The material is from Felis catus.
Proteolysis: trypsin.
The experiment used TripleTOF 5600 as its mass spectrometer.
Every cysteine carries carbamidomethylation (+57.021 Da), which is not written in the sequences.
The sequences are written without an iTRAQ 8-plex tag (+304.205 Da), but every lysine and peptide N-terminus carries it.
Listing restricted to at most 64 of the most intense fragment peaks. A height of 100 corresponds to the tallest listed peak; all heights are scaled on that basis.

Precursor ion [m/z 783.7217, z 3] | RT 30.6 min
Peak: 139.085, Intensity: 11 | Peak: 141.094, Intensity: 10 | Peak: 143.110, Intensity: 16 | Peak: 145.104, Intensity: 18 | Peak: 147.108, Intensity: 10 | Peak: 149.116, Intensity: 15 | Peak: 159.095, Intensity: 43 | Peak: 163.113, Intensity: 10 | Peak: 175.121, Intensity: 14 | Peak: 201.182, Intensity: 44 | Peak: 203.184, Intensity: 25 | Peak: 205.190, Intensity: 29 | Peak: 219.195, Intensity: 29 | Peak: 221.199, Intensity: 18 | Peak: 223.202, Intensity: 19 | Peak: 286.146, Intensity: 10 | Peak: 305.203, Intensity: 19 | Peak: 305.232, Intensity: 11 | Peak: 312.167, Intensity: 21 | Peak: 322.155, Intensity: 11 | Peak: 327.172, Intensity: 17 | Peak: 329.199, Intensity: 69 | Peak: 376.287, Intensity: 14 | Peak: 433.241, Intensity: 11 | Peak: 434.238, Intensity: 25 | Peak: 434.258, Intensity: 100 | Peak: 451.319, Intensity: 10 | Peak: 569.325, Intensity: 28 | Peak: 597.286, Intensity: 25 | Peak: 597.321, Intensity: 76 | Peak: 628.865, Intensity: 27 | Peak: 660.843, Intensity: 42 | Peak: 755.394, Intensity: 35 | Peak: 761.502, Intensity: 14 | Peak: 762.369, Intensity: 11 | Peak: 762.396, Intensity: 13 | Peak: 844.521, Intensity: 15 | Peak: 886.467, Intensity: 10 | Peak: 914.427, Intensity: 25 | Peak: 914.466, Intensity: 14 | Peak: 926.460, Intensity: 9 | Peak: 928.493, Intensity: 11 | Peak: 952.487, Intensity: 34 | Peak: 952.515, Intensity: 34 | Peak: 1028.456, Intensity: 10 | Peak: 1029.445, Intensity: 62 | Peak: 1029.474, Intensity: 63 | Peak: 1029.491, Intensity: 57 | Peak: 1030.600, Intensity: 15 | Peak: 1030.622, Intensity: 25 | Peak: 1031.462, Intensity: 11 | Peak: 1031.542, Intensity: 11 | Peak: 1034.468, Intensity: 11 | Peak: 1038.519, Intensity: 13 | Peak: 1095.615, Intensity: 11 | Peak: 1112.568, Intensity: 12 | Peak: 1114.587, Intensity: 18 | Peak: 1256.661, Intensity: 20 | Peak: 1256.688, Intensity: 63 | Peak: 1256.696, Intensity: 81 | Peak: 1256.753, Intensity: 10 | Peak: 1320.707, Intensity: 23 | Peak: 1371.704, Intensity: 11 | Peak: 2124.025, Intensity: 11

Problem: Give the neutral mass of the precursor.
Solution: The calculation (m/z − 1.00728) × 3 returns 2348.143 Da.

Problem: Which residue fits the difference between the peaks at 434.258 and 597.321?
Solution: Gap 163.063: tyrosine (Y), residue mass 163.063.

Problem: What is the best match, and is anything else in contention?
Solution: {"EYWMDPEGEM(ox)KPGR": "99%"}

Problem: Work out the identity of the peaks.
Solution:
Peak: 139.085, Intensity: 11 ? | Peak: 141.094, Intensity: 10 ? | Peak: 143.110, Intensity: 16 ? | Peak: 145.104, Intensity: 18 ? | Peak: 147.108, Intensity: 10 ? | Peak: 149.116, Intensity: 15 ? | Peak: 159.095, Intensity: 43 W immonium | Peak: 163.113, Intensity: 10 ? | Peak: 175.121, Intensity: 14 y1 | Peak: 201.182, Intensity: 44 ? | Peak: 203.184, Intensity: 25 ? | Peak: 205.190, Intensity: 29 ? | Peak: 219.195, Intensity: 29 ? | Peak: 221.199, Intensity: 18 ? | Peak: 223.202, Intensity: 19 ? | Peak: 286.146, Intensity: 10 ? | Peak: 305.203, Intensity: 19 ? | Peak: 305.232, Intensity: 11 ? | Peak: 312.167, Intensity: 21 y3-NH3 | Peak: 322.155, Intensity: 11 ? | Peak: 327.172, Intensity: 17 ? | Peak: 329.199, Intensity: 69 y3 | Peak: 376.287, Intensity: 14 ? | Peak: 433.241, Intensity: 11 ? | Peak: 434.238, Intensity: 25 ? | Peak: 434.258, Intensity: 100 b1 | Peak: 451.319, Intensity: 10 ? | Peak: 569.325, Intensity: 28 a2 | Peak: 597.286, Intensity: 25 ? | Peak: 597.321, Intensity: 76 b2 | Peak: 628.865, Intensity: 27 ? | Peak: 660.843, Intensity: 42 y9++ | Peak: 755.394, Intensity: 35 a3 | Peak: 761.502, Intensity: 14 y4 | Peak: 762.369, Intensity: 11 ? | Peak: 762.396, Intensity: 13 precursor-CH4SO+++ | Peak: 844.521, Intensity: 15 ? | Peak: 886.467, Intensity: 10 ? | Peak: 914.427, Intensity: 25 b4 | Peak: 914.466, Intensity: 14 ? | Peak: 926.460, Intensity: 9 ? | Peak: 928.493, Intensity: 11 ? | Peak: 952.487, Intensity: 34 ? | Peak: 952.515, Intensity: 34 ? | Peak: 1028.456, Intensity: 10 ? | Peak: 1029.445, Intensity: 62 ? | Peak: 1029.474, Intensity: 63 b5 | Peak: 1029.491, Intensity: 57 ? | Peak: 1030.600, Intensity: 15 y7-CH4SO | Peak: 1030.622, Intensity: 25 ? | Peak: 1031.462, Intensity: 11 ? | Peak: 1031.542, Intensity: 11 ? | Peak: 1034.468, Intensity: 11 ? | Peak: 1038.519, Intensity: 13 ? | Peak: 1095.615, Intensity: 11 ? | Peak: 1112.568, Intensity: 12 ? | Peak: 1114.587, Intensity: 18 ? | Peak: 1256.661, Intensity: 20 ? | Peak: 1256.688, Intensity: 63 ? | Peak: 1256.696, Intensity: 81 y9-CH4SO | Peak: 1256.753, Intensity: 10 ? | Peak: 1320.707, Intensity: 23 y9 | Peak: 1371.704, Intensity: 11 ? | Peak: 2124.025, Intensity: 11 ?